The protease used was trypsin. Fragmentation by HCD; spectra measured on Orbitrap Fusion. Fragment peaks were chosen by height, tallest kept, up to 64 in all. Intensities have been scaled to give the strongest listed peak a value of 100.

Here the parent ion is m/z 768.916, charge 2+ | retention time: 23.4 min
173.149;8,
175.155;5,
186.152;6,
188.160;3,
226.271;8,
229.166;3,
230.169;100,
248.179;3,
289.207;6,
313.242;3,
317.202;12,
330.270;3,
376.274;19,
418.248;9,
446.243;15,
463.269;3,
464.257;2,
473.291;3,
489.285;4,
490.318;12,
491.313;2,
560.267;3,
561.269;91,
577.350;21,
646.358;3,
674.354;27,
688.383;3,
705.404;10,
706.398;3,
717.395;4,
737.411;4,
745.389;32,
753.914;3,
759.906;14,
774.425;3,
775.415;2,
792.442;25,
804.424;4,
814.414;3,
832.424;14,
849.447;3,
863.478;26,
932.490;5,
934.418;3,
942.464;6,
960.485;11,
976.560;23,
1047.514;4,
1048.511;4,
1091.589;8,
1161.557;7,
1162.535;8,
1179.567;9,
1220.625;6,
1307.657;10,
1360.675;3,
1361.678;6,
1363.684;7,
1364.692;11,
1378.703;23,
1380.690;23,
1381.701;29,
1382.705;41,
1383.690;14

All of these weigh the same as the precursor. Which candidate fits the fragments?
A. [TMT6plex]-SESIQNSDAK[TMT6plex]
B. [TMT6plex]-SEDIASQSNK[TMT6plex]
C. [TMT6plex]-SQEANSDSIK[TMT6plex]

Choice B ([TMT6plex]-SEDIASQSNK[TMT6plex]). Ion matches (b and y): 8 for A, 18 for B and 4 for C.

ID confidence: 0.99
Peak assignments:
whole tag 230.169
a1 289.207
b1 317.202
y1 376.274
a2 418.248
b2 446.243
y2-NH3 473.291
y2 490.318
b3 561.269
y3 577.350
a4 646.358
b4 674.354
y4-NH3 688.383
y4 705.404
a5 717.395
b5 745.389
parent-H2O++ 759.906
y5-H2O 774.425
y5-NH3 775.415
y5 792.442
a6 804.424
b6-H2O 814.414
b6 832.424
y6 863.478
a7 932.490
b7-H2O 942.464
b7 960.485
y7 976.560
b8 1047.514
b8 isotope 1048.511
y8 1091.589
b9 1161.557
y9 1220.625